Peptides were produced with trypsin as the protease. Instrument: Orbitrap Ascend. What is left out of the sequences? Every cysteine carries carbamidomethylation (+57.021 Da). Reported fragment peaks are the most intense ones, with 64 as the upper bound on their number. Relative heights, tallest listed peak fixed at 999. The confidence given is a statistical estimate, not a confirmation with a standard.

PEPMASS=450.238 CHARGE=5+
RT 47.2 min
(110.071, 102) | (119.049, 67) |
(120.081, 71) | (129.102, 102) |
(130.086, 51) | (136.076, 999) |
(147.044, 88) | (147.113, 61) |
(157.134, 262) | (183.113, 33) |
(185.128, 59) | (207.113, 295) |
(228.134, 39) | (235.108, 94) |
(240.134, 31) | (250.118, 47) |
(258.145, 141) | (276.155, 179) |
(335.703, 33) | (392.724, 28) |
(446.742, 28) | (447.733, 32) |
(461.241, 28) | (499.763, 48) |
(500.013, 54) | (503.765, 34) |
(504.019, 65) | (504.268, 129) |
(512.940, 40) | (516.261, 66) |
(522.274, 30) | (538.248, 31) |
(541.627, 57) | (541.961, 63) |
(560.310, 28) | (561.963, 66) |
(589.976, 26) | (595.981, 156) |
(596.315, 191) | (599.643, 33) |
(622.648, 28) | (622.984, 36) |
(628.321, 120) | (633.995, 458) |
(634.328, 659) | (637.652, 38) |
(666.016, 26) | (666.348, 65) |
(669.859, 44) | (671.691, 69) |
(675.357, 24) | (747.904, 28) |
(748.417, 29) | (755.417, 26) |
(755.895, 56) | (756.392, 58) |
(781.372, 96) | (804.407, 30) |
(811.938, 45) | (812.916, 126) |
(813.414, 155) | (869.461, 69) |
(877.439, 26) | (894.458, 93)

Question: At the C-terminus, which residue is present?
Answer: Lysine, symbol K.

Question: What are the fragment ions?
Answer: 147.113 y1 +K, 276.155 y2 +E, 538.248 y4 +FD, 666.348 y5 +K, 781.372 y6 +D, 894.458 y7 +I, 447.733 y7^2, 516.261 y8^2 +H, 669.859 y11^2 +PPL, 747.904 y12^2 +R, 811.938 y13^2 +Q, 541.627 y13^3, 595.981 y14^3 +Y, 633.995 y15^3 +N, 671.691 y16^3 +L, 235.108 b2 +YA, 129.102 y1-H2O, 130.086 y1-NH3, 258.145 y2-H2O, 207.113 a2, 157.134 internal AL-CO, 185.128 internal AL, 228.134 internal LN, 110.071 imm(H), 120.081 imm(F), 136.076 imm(Y), 541.961 y13^3 13C, 596.315 y14^3 13C, 634.328 y15^3 13C

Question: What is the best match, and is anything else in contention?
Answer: {"YALNYQRPPLHIDKFDEK": 0.99}

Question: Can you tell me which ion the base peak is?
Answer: The ion at m/z 136.076 is imm(Y), corresponding to the immonium ion of tyrosine.

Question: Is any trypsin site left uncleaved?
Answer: The enzyme failed to cut after K14, giving a count of 1.

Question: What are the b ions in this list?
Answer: b2.

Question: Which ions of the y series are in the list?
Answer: y1, y2, y4, y5, y6, y7, y8, y11, y12, y13, y14, y15 and y16.